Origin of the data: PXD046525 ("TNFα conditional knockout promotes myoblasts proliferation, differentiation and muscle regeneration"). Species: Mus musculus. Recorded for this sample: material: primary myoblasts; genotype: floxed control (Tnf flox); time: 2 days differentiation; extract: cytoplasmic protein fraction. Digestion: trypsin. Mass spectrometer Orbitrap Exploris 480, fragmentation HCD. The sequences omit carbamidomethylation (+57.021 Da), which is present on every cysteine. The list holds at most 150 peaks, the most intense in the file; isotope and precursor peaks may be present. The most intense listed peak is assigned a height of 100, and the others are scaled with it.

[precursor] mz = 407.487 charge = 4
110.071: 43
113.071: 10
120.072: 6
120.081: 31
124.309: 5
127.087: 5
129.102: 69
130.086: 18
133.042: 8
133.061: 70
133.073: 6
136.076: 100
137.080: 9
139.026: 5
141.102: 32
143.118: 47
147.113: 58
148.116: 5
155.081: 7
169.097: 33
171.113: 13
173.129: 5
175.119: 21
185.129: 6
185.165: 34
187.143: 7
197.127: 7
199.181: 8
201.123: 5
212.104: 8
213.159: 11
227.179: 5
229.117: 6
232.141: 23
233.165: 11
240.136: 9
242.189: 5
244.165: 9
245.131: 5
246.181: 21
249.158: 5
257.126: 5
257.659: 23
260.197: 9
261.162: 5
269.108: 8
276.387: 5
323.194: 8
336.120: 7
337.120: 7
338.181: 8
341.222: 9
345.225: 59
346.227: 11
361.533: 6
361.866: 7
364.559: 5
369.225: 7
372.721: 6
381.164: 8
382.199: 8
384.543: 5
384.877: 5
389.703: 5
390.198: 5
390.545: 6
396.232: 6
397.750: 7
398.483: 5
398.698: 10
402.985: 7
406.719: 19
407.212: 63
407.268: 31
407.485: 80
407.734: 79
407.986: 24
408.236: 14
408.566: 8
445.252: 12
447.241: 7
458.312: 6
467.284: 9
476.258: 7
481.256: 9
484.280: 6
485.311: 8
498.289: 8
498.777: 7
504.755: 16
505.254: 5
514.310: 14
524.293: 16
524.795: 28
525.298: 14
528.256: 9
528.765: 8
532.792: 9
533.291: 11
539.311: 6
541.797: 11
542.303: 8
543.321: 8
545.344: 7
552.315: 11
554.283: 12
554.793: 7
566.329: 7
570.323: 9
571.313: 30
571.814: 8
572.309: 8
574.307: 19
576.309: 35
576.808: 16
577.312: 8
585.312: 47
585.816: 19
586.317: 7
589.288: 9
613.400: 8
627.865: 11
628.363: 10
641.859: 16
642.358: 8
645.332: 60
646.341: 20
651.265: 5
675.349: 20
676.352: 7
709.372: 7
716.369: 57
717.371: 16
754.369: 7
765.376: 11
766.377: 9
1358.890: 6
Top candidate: RKPCSRPLSSILGR, probability 0.99
Modifications: only the fixed ones; Elemental formula: C68H123N25O19S; Monoisotopic mass: 1625.9148 Da; Backbone bonds with an ion: 7 of 13; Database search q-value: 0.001; Neutral mass: 1625.919 Da; Stretches of unproven order: R1-C4, S5-L8
Marked peaks: 175.12 [y1 +R], 232.14 [y2 +G], 345.23 [y3 +L], 458.31 [y4 +I], 545.34 [y5 +S], 543.32 [y10++], 498.29 [b8++], 541.80 [b9++ +S], 361.53 [b9+++], 585.31 [b10++ +S], 390.55 [b10+++], 641.86 [b11++ +I], 532.79 [b9-H2O++], 533.29 [b9-NH3++], 576.31 [b10-H2O++], 402.99 [prec-H2O++++], 407.49 [prec++++], 133.04 [imm. C(cam)], 346.23 [y3 isotope], 361.87 [b9+++ isotope], 407.73 [prec++++ isotope], 407.99 [prec++++ 2nd isotope], 408.24 [prec++++ 3rd isotope], 542.30 [b9++ isotope], 576.81 [b10-H2O++ isotope], 577.31 [b10-H2O++ 2nd isotope], 585.82 [b10++ isotope], 586.32 [b10++ 2nd isotope], 642.36 [b11++ isotope]